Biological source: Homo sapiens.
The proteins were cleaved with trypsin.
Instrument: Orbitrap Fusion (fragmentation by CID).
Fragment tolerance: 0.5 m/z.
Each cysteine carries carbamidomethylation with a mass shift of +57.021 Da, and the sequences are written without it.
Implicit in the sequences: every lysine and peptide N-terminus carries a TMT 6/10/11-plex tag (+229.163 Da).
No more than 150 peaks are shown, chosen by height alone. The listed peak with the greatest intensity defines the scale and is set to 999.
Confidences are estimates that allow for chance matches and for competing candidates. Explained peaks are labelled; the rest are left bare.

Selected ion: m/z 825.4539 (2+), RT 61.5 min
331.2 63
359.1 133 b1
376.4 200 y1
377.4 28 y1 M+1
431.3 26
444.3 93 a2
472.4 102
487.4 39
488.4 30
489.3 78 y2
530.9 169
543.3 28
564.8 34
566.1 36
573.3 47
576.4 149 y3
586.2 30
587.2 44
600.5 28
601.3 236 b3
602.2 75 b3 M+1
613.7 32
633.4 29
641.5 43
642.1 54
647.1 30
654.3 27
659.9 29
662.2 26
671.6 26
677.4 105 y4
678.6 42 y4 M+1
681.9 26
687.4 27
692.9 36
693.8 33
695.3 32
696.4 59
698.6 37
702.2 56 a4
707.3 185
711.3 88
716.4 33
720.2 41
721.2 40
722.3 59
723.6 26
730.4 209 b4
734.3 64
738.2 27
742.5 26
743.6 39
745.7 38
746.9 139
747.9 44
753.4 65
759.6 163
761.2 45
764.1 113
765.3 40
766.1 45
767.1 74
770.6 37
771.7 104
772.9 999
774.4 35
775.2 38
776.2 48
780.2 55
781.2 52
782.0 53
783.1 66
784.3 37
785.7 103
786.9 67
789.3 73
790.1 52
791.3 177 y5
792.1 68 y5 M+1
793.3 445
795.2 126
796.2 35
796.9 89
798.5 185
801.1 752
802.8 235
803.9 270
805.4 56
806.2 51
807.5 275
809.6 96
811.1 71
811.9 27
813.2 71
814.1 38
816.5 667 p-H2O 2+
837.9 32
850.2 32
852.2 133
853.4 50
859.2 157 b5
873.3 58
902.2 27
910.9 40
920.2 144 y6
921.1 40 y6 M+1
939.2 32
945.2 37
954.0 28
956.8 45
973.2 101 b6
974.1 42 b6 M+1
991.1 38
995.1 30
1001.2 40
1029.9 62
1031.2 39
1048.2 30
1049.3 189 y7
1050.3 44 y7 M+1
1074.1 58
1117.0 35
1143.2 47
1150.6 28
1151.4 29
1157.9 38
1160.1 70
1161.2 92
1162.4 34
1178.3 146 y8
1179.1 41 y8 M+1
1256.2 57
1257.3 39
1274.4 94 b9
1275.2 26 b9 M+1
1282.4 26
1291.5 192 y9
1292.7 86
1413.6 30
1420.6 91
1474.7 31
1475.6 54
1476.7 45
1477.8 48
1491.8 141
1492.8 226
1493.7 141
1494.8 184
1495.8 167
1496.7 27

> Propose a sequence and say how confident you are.
ELEEENTSLK
Probability correct: 99%

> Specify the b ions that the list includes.
b1, b3, b4, b5, b6 and b9.